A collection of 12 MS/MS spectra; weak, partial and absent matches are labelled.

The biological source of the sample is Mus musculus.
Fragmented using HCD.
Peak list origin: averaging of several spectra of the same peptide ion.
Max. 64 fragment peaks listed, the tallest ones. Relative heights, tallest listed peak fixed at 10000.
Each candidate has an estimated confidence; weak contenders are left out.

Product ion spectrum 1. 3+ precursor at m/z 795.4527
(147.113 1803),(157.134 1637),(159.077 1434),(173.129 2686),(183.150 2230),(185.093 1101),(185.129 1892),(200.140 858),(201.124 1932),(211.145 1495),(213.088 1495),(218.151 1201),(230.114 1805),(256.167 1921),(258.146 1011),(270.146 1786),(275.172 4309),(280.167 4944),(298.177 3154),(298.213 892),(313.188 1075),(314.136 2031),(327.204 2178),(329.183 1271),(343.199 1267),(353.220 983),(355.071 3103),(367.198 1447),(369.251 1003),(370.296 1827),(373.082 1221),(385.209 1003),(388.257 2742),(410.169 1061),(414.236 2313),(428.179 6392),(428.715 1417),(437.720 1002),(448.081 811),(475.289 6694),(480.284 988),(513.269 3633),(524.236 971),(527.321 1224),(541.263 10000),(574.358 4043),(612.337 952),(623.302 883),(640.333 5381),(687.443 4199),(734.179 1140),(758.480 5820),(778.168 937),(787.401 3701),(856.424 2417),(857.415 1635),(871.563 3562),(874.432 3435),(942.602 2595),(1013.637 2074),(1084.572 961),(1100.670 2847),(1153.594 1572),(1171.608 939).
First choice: PDTNIVFSPLSISAALAIVSLGAK
Chance of being right: 50%
Alternative assignments: PDTNIVFSPLSISAALALVSLGAK - 50%
Mass alone cannot separate the I and L versions.
Fragment assignments (top candidate):
| m/z | ion |
|---|---|
| 147.11 | y(1) |
| 157.13 | internal AL-CO |
| 159.08 | internal SA |
| 183.15 | internal PL-CO |
| 185.09 | a(2) |
| 185.13 | internal AL |
| 200.14 | y(2)-H2O |
| 201.12 | y(2)-NH3 |
| 211.15 | internal PL |
| 213.09 | b(2) |
| 218.15 | y(2) |
| 230.11 | internal SAA |
| 256.17 | internal AAL |
| 258.15 | y(3)-NH3 |
| 275.17 | y(3) |
| 280.17 | internal SPL-H2O |
| 298.18 | internal SPL |
| 298.21 | internal LAI |
| 314.14 | b(3) |
| 327.20 | internal NIV |
| 329.18 | internal TNI |
| 343.20 | internal ISAA |
| 369.25 | internal ALAI |
| 385.21 | internal SPLS |
| 388.26 | y(4) |
| 410.17 | b(4)-H2O |
| 428.18 | b(4) |
| 475.29 | y(5) |
| 513.27 | a(5) |
| 524.24 | b(5)-NH3 |
| 541.26 | b(5) |
| 574.36 | y(6) |
| 612.34 | a(6) |
| 623.30 | b(6)-NH3 |
| 640.33 | b(6) |
| 687.44 | y(7) |
| 758.48 | y(8) |
| 787.40 | b(7) |
| 856.42 | b(8)-H2O |
| 857.42 | b(8)-NH3 |
| 871.56 | y(9) |
| 874.43 | b(8) |
| 942.60 | y(10) |
| 1013.64 | y(11) |
| 1084.57 | b(10) |
| 1100.67 | y(12) |
| 1153.59 | b(11)-H2O |
| 1171.61 | b(11) |

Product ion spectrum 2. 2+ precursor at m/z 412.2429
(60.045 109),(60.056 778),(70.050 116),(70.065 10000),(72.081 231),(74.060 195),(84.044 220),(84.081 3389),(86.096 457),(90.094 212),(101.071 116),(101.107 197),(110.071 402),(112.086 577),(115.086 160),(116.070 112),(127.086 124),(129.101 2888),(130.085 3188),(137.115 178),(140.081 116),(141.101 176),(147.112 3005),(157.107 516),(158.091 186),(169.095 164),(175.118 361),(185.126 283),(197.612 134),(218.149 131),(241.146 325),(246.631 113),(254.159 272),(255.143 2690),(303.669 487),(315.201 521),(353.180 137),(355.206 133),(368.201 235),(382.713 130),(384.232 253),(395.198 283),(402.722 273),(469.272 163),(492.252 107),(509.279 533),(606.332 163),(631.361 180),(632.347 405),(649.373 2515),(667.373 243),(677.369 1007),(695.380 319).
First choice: RPTGPPAK
Chance of being right: 99%
Protein: Allograft inflammatory factor 1 (Aif1, O70200) | Protein positions: 133-140
Fragment assignments:
| m/z | ion |
|---|---|
| 70.07 | imm P |
| 74.06 | imm T |
| 84.08 | imm K-NH3 |
| 101.11 | imm K |
| 112.09 | imm R-NH3 |
| 129.10 | y(1)-H2O |
| 130.09 | y(1)-NH3 |
| 141.10 | internal PA-CO |
| 147.11 | y(1) |
| 169.10 | internal PA |
| 197.61 | b(4)-H2O 2+ |
| 218.15 | y(2) |
| 246.63 | b(5)-NH3 2+ |
| 254.16 | b(2) |
| 255.14 | b(5) 2+ |
| 303.67 | b(6) 2+ |
| 315.20 | y(3) |
| 353.18 | internal PTGP |
| 355.21 | b(3) |
| 395.20 | b(4)-NH3 |
| 469.27 | y(5) |
| 492.25 | b(5)-NH3 |
| 509.28 | b(5) |
| 606.33 | b(6) |
| 649.37 | a(7) |
| 667.37 | y(7) |
| 677.37 | b(7) |

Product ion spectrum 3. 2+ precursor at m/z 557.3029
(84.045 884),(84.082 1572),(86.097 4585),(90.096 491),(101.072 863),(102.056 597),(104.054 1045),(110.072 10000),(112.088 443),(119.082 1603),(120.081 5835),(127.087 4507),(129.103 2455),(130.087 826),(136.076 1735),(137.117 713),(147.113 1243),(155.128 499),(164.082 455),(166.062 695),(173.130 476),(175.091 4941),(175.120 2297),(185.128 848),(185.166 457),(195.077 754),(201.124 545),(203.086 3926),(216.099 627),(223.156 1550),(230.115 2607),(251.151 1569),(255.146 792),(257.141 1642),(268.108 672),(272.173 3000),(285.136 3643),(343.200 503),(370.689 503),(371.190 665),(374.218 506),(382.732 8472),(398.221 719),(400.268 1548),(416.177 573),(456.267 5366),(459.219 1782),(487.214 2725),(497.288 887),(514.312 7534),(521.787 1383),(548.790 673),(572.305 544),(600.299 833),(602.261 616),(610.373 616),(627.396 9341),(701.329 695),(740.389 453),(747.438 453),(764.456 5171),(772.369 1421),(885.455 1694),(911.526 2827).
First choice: AMFHINKPR
Chance of being right: 99%
Protein: Fetuin-B (Fetub, Q9QXC1) | Protein positions: 122-130
Fragment assignments:
| m/z | ion |
|---|---|
| 84.08 | imm K-NH3 |
| 86.10 | imm L/I |
| 104.05 | imm M |
| 110.07 | imm H |
| 112.09 | imm R-NH3 |
| 120.08 | imm F |
| 175.09 | a(2) |
| 175.12 | y(1) |
| 203.09 | b(2) |
| 223.16 | internal HI-CO |
| 251.15 | internal HI |
| 255.15 | y(2)-NH3 |
| 257.14 | internal FH-CO |
| 272.17 | y(2) |
| 285.14 | internal FH |
| 374.22 | y(6)-NH3 2+ |
| 382.73 | y(6) 2+ |
| 398.22 | internal FHI |
| 400.27 | y(3) |
| 416.18 | internal MFH |
| 456.27 | y(7) 2+ |
| 459.22 | a(4) |
| 487.21 | b(4) |
| 497.29 | y(4)-NH3 |
| 514.31 | y(4) |
| 521.79 | y(8) 2+ |
| 548.79 | prec-NH3 2+ |
| 572.31 | a(5) |
| 600.30 | b(5) |
| 610.37 | y(5)-NH3 |
| 627.40 | y(5) |
| 764.46 | y(6) |
| 911.53 | y(7) |

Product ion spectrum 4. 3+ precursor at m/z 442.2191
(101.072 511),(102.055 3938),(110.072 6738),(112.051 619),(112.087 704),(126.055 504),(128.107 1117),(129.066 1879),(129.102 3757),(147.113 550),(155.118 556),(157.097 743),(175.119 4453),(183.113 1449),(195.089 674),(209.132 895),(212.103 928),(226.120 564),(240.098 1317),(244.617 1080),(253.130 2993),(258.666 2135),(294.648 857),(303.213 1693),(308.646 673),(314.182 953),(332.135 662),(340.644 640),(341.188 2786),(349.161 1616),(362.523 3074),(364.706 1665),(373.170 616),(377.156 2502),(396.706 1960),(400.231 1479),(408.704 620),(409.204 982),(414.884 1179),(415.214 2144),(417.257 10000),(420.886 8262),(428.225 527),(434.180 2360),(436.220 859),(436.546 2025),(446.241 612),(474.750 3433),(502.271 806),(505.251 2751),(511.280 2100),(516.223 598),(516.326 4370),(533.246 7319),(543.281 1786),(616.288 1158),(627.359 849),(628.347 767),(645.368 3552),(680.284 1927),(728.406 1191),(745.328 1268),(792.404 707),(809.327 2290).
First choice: Q[Gln->pyro-Glu]QHGVM[Oxidation]EVNKR
Chance of being right: 99%
Fragment assignments:
| m/z | ion |
|---|---|
| 101.07 | imm Q |
| 102.06 | imm E |
| 110.07 | imm H |
| 112.09 | imm R-NH3 |
| 129.10 | internal GV-CO |
| 157.10 | internal GV |
| 175.12 | y(1) |
| 195.09 | internal HG |
| 209.13 | y(3) 2+ |
| 212.10 | a(2) |
| 240.10 | b(2) |
| 258.67 | y(4) 2+ |
| 303.21 | y(2) |
| 314.18 | y(5)-H2O 2+ |
| 332.14 | b(6)-NH3 2+ |
| 340.64 | b(6) 2+ |
| 349.16 | a(3) |
| 362.52 | y(9) 3+ |
| 364.71 | y(6)-CH4SO 2+ |
| 377.16 | b(3) |
| 396.71 | y(6) 2+ |
| 400.23 | y(3)-NH3 |
| 417.26 | y(3) |
| 420.89 | prec-CH4SO 3+ |
| 434.18 | b(4) |
| 436.22 | prec-H2O 3+ |
| 436.55 | prec-NH3 3+ |
| 446.24 | y(7) 2+ |
| 474.75 | y(8) 2+ |
| 505.25 | a(5) |
| 511.28 | y(9)-CH4SO 2+ |
| 516.22 | b(5)-NH3 |
| 516.33 | y(4) |
| 533.25 | b(5) |
| 543.28 | y(9) 2+ |
| 616.29 | b(6)-CH4SO |
| 627.36 | y(5)-H2O |
| 628.35 | y(5)-NH3 |
| 645.37 | y(5) |
| 680.28 | b(6) |
| 728.41 | y(6)-CH4SO |
| 745.33 | b(7)-CH4SO |
| 792.40 | y(6) |
| 809.33 | b(7) |

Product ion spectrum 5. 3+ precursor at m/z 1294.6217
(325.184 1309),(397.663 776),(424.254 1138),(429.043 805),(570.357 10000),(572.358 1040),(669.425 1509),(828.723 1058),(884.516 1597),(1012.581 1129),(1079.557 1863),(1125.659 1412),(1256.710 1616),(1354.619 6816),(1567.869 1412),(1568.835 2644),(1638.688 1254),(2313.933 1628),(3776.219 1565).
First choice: Q[Gln->pyro-Glu]TRPVQSWLC[Carbamidomethyl]DPDAM[Oxidation]EQGDTPLTMLQSQVPNIVK
Chance of being right: 90%
Protein: Cullin-associated NEDD8-dissociated protein 1 (Cand1, Q6ZQ38) | Protein positions: 404-437
Fragment assignments:
| m/z | ion |
|---|---|
| 325.18 | internal PVQ |
| 424.25 | internal VPNI |
| 570.36 | y(5) |
| 669.43 | y(6) |
| 884.52 | y(8) |
| 1012.58 | y(9) |
| 1079.56 | b(9) |
| 1125.66 | y(10) |
| 1256.71 | y(11) |
| 1354.62 | b(11) |
| 1567.87 | y(14) |

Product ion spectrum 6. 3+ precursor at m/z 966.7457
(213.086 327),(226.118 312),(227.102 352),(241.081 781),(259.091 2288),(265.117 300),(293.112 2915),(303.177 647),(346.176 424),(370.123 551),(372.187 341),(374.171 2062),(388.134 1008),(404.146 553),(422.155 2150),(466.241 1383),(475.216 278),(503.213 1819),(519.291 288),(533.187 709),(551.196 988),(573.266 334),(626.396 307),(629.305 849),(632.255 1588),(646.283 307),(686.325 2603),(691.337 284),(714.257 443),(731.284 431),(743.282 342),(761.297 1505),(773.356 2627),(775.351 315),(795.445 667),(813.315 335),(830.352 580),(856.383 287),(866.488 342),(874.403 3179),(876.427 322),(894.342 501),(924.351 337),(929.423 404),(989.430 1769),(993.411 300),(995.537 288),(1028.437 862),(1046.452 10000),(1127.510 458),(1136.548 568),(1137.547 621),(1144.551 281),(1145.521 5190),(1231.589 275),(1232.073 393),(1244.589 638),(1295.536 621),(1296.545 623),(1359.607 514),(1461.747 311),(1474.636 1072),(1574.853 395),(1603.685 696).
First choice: Q[Gln->pyro-Glu]VYEEEYGSNLEDDVVGDTSGYYQR
Chance of being right: 99%
Protein: Annexin A5 (Anxa5, P48036) | Protein positions: 125-149
Fragment assignments:
| m/z | ion |
|---|---|
| 241.08 | internal EE-H2O |
| 259.09 | internal EE |
| 265.12 | internal YE-CO |
| 293.11 | internal YE |
| 303.18 | y(2) |
| 346.18 | a(3) |
| 370.12 | internal EEE-H2O |
| 372.19 | internal GSNL |
| 374.17 | b(3) |
| 388.13 | internal EEE |
| 404.15 | internal YEE-H2O |
| 422.16 | internal YEE |
| 466.24 | y(3) |
| 475.22 | a(4) |
| 503.21 | b(4) |
| 551.20 | internal YEEE |
| 573.27 | y(10) 2+ |
| 629.31 | y(4) |
| 632.26 | b(5) |
| 686.33 | y(5) |
| 743.28 | b(6)-H2O |
| 761.30 | b(6) |
| 773.36 | y(6) |
| 874.40 | y(7) |
| 989.43 | y(8) |
| 1028.44 | y(9)-H2O |
| 1046.45 | y(9) |
| 1127.51 | y(10)-H2O |
| 1145.52 | y(10) |
| 1244.59 | y(11) |
| 1295.54 | b(11) |
| 1296.55 | b(11) isotope |
| 1359.61 | y(12) |
| 1474.64 | y(13) |
| 1603.69 | y(14) |

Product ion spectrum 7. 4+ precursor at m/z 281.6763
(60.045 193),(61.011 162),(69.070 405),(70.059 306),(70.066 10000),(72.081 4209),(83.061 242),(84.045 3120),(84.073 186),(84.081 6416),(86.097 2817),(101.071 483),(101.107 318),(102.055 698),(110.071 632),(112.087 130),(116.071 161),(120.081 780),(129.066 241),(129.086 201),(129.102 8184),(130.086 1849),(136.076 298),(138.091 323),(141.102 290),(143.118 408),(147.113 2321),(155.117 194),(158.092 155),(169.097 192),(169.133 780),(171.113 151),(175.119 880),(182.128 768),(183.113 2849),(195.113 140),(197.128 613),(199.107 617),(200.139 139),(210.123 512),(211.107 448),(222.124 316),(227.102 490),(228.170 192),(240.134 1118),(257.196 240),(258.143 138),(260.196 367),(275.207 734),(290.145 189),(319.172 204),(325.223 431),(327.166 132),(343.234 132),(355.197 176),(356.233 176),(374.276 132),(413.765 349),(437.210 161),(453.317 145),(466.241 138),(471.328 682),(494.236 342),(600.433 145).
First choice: QAVPEKPVKK
Chance of being right: 80%
Alternative assignments: KQAVPEKPVK - 10%
More than one peptide fits the precursor and some of the fragments.
Fragment assignments (top candidate):
| m/z | ion |
|---|---|
| 70.07 | imm P |
| 72.08 | imm V |
| 84.05 | imm E-H2O |
| 84.08 | imm K-NH3 |
| 101.07 | a(1) |
| 101.11 | imm K |
| 102.06 | imm E |
| 129.10 | y(1)-H2O |
| 130.09 | y(1)-NH3 |
| 147.11 | y(1) |
| 257.20 | y(2)-H2O |
| 275.21 | y(2) |
| 325.22 | internal KPV |
| 355.20 | internal PEK |
| 356.23 | y(6)-NH3 2+ |
| 374.28 | y(3) |
| 453.32 | y(4)-H2O |
| 471.33 | y(4) |

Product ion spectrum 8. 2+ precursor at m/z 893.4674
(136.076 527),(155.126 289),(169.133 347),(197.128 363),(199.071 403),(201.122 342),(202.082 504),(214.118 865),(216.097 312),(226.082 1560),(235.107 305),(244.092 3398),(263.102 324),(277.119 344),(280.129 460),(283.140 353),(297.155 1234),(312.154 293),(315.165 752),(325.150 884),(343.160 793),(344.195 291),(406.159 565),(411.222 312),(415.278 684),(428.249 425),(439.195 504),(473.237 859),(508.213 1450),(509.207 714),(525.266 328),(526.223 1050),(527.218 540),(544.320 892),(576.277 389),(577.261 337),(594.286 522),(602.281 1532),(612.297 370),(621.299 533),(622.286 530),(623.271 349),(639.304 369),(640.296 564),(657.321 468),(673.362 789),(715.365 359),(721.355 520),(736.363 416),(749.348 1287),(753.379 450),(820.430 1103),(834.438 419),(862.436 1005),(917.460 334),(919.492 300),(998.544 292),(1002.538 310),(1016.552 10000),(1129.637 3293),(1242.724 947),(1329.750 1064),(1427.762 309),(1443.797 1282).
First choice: ENVNSLNKHGKTVSMK
Chance of being right: 90%
Fragment assignments:
| m/z | ion |
|---|---|
| 216.10 | a(2) |
| 226.08 | b(2)-H2O |
| 244.09 | b(2) |
| 315.17 | a(3) |
| 325.15 | b(3)-H2O |
| 343.16 | b(3) |
| 439.20 | b(4)-H2O |
| 526.22 | b(5)-H2O |
| 527.22 | b(5)-NH3 |
| 639.30 | b(6)-H2O |
| 640.30 | b(6)-NH3 |
| 657.32 | b(6) |
| 753.38 | b(7)-H2O |
| 820.43 | b(15) 2+ |
| 998.54 | y(9)-NH3 |
| 1129.64 | y(10) |
| 1242.72 | y(11) |
| 1329.75 | y(12) |
| 1443.80 | y(13) |

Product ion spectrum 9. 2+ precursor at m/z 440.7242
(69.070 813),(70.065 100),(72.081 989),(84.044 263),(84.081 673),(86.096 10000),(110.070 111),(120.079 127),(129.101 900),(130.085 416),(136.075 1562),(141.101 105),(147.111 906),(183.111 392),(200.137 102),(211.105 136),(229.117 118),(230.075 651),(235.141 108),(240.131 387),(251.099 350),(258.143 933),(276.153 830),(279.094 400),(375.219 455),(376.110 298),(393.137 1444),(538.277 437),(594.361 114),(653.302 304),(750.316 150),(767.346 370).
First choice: IDNYVEK
Chance of being right: 99%
Protein: Metal cation symporter ZIP8 (Slc39a8, Q91W10) | Protein positions: 192-198
Fragment assignments:
| m/z | ion |
|---|---|
| 72.08 | imm V |
| 84.04 | imm E-H2O |
| 84.08 | imm K-NH3 |
| 86.10 | imm L/I |
| 129.10 | y(1)-H2O |
| 130.09 | y(1)-NH3 |
| 136.08 | imm Y |
| 147.11 | y(1) |
| 211.11 | b(2)-H2O |
| 229.12 | b(2) |
| 230.08 | internal DN |
| 258.14 | y(2)-H2O |
| 276.15 | y(2) |
| 375.22 | y(3) |
| 393.14 | internal DNY |
| 538.28 | y(4) |
| 750.32 | y(6)-NH3 |
| 767.35 | y(6) |

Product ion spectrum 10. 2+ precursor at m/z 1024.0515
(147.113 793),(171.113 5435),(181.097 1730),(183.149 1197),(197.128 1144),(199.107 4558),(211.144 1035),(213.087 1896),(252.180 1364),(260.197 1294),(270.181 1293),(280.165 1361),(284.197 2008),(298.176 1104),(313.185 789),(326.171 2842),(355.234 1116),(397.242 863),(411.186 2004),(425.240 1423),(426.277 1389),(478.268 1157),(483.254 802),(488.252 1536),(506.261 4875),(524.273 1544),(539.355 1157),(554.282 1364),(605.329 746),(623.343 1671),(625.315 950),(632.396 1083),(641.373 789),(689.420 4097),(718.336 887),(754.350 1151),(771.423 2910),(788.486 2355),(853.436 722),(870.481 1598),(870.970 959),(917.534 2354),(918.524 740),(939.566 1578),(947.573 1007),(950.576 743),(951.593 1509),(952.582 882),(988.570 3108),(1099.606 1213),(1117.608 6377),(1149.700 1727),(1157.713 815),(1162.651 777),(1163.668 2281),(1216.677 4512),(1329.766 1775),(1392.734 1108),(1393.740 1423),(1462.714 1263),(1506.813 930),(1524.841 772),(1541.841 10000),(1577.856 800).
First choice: Q[Gln->pyro-Glu]PVPTPDLVEAEVGSTALLK
Chance of being right: 99%
Protein: Cell surface glycoprotein MUC18 (Mcam, Q8R2Y2) | Protein positions: 30-49
Fragment assignments:
| m/z | ion |
|---|---|
| 147.11 | y(1) |
| 171.11 | internal PT-CO |
| 181.10 | a(2) |
| 197.13 | internal PV |
| 199.11 | internal PT |
| 213.09 | internal PD |
| 260.20 | y(2) |
| 280.17 | a(3) |
| 298.18 | internal VPT |
| 326.17 | internal PDL |
| 411.19 | internal PTPD |
| 425.24 | internal PDLV |
| 478.27 | a(5) |
| 488.25 | b(5)-H2O |
| 506.26 | b(5) |
| 524.27 | internal PTPDL |
| 554.28 | internal PDLVE |
| 623.34 | internal PTPDLV |
| 625.32 | internal PDLVEA |
| 632.40 | y(6) |
| 689.42 | y(7) |
| 718.34 | b(7) |
| 771.42 | y(15) 2+ |
| 788.49 | y(8) |
| 870.48 | y(17) 2+ |
| 870.97 | y(17) 2+ isotope |
| 917.53 | y(9) |
| 918.52 | y(9) isotope |
| 988.57 | y(10) |
| 1099.61 | y(11)-H2O |
| 1117.61 | y(11) |
| 1216.68 | y(12) |
| 1329.77 | y(13) |
| 1541.84 | y(15) |

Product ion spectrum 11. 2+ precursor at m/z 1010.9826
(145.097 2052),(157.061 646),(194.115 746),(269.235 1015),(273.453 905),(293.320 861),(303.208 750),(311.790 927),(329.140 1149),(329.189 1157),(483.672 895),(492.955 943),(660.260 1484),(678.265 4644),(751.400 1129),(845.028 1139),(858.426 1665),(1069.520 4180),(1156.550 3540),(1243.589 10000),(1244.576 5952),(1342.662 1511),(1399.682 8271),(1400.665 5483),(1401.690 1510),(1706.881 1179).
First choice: QYSDKGVSSGPGPMGLMGPR
Chance of being right: 90%
Protein: Collagen alpha-2(I) chain (Col1a2, Q01149) | Protein positions: 86-105
Fragment assignments:
| m/z | ion |
|---|---|
| 329.14 | internal SSGP |
| 329.19 | y(3) |
| 858.43 | y(8) |
| 1069.52 | y(11) |
| 1156.55 | y(12) |
| 1243.59 | y(13) |
| 1244.58 | y(13) isotope |
| 1342.66 | y(14) |
| 1399.68 | y(15) |
| 1400.67 | y(15) isotope |
| 1401.69 | y(15) 2nd isotope |

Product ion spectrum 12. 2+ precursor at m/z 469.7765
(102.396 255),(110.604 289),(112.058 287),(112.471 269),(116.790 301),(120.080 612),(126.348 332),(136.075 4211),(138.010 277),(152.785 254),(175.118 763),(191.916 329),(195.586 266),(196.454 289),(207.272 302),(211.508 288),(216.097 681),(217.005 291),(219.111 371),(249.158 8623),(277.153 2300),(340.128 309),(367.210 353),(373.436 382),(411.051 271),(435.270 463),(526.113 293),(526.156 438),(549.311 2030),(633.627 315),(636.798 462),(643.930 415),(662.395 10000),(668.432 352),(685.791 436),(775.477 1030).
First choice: YILNFLR
Chance of being right: 35%
Alternative assignments: YIINIFR - 25%; YLLNLFR - 25%
Fragment assignments (top candidate):
| m/z | ion |
|---|---|
| 120.08 | imm F |
| 136.08 | imm Y |
| 175.12 | y(1) |
| 249.16 | a(2) |
| 277.15 | b(2) |
| 435.27 | y(3) |
| 549.31 | y(4) |
| 662.40 | y(5) |
| 775.48 | y(6) |